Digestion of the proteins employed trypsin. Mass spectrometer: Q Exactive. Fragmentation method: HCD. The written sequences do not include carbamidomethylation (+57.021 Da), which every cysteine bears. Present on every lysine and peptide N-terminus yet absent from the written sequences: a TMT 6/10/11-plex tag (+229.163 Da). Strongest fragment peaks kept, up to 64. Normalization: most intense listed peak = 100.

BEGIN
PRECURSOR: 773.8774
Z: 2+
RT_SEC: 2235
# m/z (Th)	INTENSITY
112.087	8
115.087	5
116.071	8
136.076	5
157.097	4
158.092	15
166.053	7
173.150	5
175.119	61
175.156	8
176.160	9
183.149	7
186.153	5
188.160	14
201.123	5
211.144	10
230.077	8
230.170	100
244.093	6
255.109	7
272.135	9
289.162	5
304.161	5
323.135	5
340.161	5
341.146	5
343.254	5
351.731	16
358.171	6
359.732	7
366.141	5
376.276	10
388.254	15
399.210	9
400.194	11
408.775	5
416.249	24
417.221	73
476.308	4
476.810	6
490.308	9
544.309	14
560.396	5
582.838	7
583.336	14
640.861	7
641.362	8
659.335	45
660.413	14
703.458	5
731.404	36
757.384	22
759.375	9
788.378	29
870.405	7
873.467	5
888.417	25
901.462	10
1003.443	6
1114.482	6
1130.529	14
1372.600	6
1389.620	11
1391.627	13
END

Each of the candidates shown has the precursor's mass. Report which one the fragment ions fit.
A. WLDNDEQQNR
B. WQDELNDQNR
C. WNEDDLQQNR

B, that is, WQDELNDQNR.

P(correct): 0.99
Fragment annotation:
230.170  intact tag
417.221  y3
175.119  y1
659.335  b3
788.378  b4
888.417  y7
416.249  b1
388.254  a1
158.092  y1-NH3
1130.529  b7
544.309  b2
400.194  y3-NH3
901.462  b5
272.135  y2-NH3
399.210  y3-H2O
759.375  y6
112.087  imm R-NH3
230.077  internal-ND
870.405  y7-H2O
244.093  internal-QD
1003.443  y8
1114.482  y9-NH3
289.162  y2
873.467  a5